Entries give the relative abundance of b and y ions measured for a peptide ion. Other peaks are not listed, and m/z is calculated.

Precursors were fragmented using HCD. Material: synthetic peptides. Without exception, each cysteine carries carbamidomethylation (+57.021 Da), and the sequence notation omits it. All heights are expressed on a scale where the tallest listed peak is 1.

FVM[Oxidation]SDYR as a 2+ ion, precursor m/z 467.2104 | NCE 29
175.119, 0.182 (y1)
247.144, 0.330 (b2)
338.182, 0.500 (y2)
344.142, 0.076 (y5++)
393.676, 0.165 (y6++)
394.180, 0.193 (b3)
453.209, 0.081 (y3)
540.241, 0.335 (y4)
687.277, 1.000 (y5)
786.345, 0.135 (y6)

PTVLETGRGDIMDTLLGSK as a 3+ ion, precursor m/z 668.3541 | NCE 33
147.113, 0.149 (y1)
199.108, 0.562 (b2)
234.145, 0.194 (y2)
291.166, 0.418 (y3)
298.176, 0.270 (b3)
404.250, 0.241 (y4)
411.260, 0.062 (b4)
427.740, 0.019 (b8++)
513.764, 0.068 (b10++)
517.334, 0.055 (y5)
540.303, 0.028 (b5)
570.306, 0.038 (b11++)
618.382, 0.190 (y6)
635.827, 0.039 (b12++)
653.345, 0.020 (y12++)
681.856, 0.054 (y13++)
693.340, 0.067 (b13++)
732.380, 0.297 (y14++)
743.864, 0.046 (b14++)
796.901, 0.560 (y15++)
853.443, 0.941 (y16++)
864.450, 0.082 (y8)
902.977, 1.000 (y17++)
953.501, 0.865 (y18++)
977.534, 0.077 (y9)
1026.521, 0.027 (b10)
1092.561, 0.041 (y10)
1149.582, 0.032 (y11)

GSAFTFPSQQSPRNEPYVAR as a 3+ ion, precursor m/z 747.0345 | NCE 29
145.061, 0.012 (b2)
175.119, 0.023 (y1)
216.098, 0.026 (b3)
363.166, 0.017 (b4)
464.214, 0.040 (b5)
551.294, 0.016 (y9++)
594.810, 0.025 (y10++)
605.341, 0.046 (y5)
658.839, 0.024 (y11++)
722.868, 0.010 (y12++)
766.384, 0.058 (y13++)
814.911, 1.000 (y14++)
888.445, 0.399 (y15++)
938.969, 0.419 (y16++)
1012.503, 0.083 (y17++)
1048.021, 0.013 (y18++)

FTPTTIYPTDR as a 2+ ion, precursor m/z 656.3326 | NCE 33
175.119, 0.265 (y1)
249.123, 0.189 (b2)
290.146, 0.014 (y2)
326.158, 0.035 (y5++)
391.194, 0.018 (y3)
488.246, 0.701 (y4)
532.275, 0.519 (y9++)
582.798, 0.033 (y10++)
651.310, 1.000 (y5)
764.394, 0.419 (y6)
865.441, 0.753 (y7)
966.489, 0.403 (y8)
1063.542, 0.637 (y9)
1164.589, 0.008 (y10)

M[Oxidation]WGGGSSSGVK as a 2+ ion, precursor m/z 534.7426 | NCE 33
147.113, 0.101 (y1)
246.181, 0.026 (y2)
303.203, 0.079 (y3)
334.122, 0.134 (b2)
390.235, 0.086 (y4)
391.143, 0.047 (b3)
448.165, 0.007 (b4)
461.225, 0.006 (y10++)
477.267, 0.089 (y5)
564.299, 0.068 (y6)
621.320, 0.094 (y7)
678.342, 0.269 (y8)
735.363, 1.000 (y9)
921.442, 0.159 (y10)

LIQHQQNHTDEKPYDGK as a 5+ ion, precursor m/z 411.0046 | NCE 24
147.113, 0.075 (y1)
204.134, 0.832 (y2)
227.175, 0.307 (b2)
290.142, 0.462 (y5++)
319.161, 0.102 (y3)
418.711, 0.524 (y7++)
476.225, 0.149 (y8++)
520.574, 0.263 (y13+++)
526.748, 0.279 (y9++)
566.261, 1.000 (y14+++)
579.277, 0.793 (y5)

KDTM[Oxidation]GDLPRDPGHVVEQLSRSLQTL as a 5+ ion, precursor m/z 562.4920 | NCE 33
132.102, 0.850 (y1)
233.150, 0.672 (y2)
244.129, 0.106 (b2)
345.177, 0.061 (b3)
479.558, 0.751 (b13+++)
512.581, 0.530 (b14+++)
545.603, 0.153 (b15+++)
573.266, 1.000 (b10++)
588.618, 0.317 (b16+++)
631.304, 0.331 (b17+++)
650.304, 0.720 (b12++)
664.261, 0.229 (b6)
718.833, 0.982 (b13++)
768.367, 0.234 (b14++)
779.053, 0.258 (b21+++)
816.748, 0.273 (b22+++)
817.901, 0.069 (b15++)
859.434, 0.201 (b23+++)
882.423, 0.059 (b16++)

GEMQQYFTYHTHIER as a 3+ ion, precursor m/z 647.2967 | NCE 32
175.119, 1.000 (y1)
187.071, 0.418 (b2)
209.126, 0.110 (y3++)
304.162, 0.106 (y2)
318.112, 0.117 (b3)
396.709, 0.166 (y6++)
417.246, 0.152 (y3)
446.170, 0.085 (b4)
478.241, 0.143 (y7++)
528.765, 0.271 (y8++)
554.305, 0.417 (y4)
602.299, 0.434 (y9++)
655.352, 0.496 (y5)
683.831, 0.518 (y10++)
747.860, 0.179 (y11++)
792.411, 0.501 (y6)
877.409, 0.253 (y13++)
955.474, 0.373 (y7)
1056.522, 0.369 (y8)
1203.591, 0.271 (y9)

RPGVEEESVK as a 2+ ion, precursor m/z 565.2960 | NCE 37
147.113, 1.000 (y1)
246.181, 0.194 (y2)
254.161, 0.107 (b2)
333.213, 0.165 (y3)
334.672, 0.068 (b6++)
399.193, 0.128 (b7++)
410.251, 0.052 (b4)
462.256, 0.069 (y4)
487.245, 0.096 (y9++)
492.243, 0.061 (b9++)
539.294, 0.184 (b5)
591.298, 0.056 (y5)
668.336, 0.291 (b6)
797.379, 0.376 (b7)
876.431, 0.048 (y8)
884.411, 0.788 (b8)
973.484, 0.099 (y9)
983.479, 0.292 (b9)

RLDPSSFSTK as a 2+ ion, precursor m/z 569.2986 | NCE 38
147.113, 0.268 (y1)
248.160, 0.197 (y2)
270.192, 0.035 (b2)
335.193, 0.125 (y3)
377.193, 0.004 (y7++)
385.219, 1.000 (b3)
445.722, 0.008 (b8++)
482.261, 0.051 (y4)
482.272, 0.051 (b4)
569.293, 0.279 (y5)
569.304, 0.279 (b5)
656.325, 0.364 (y6)
656.336, 0.364 (b6)
753.378, 0.120 (y7)
803.405, 0.133 (b7)
868.405, 0.008 (y8)
890.437, 0.110 (b8)
981.489, 0.007 (y9)
991.484, 0.036 (b9)

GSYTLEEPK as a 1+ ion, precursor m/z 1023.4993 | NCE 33
145.061, 0.009 (b2)
147.113, 0.102 (y1)
244.166, 1.000 (y2)
308.124, 0.091 (b3)
373.208, 0.175 (y3)
409.172, 0.431 (b4)
502.251, 0.233 (y4)
522.256, 0.119 (b5)
615.335, 0.118 (y5)
651.298, 0.139 (b6)
716.383, 0.129 (y6)
780.341, 0.115 (b7)
877.394, 0.012 (b8)
879.446, 0.045 (y7)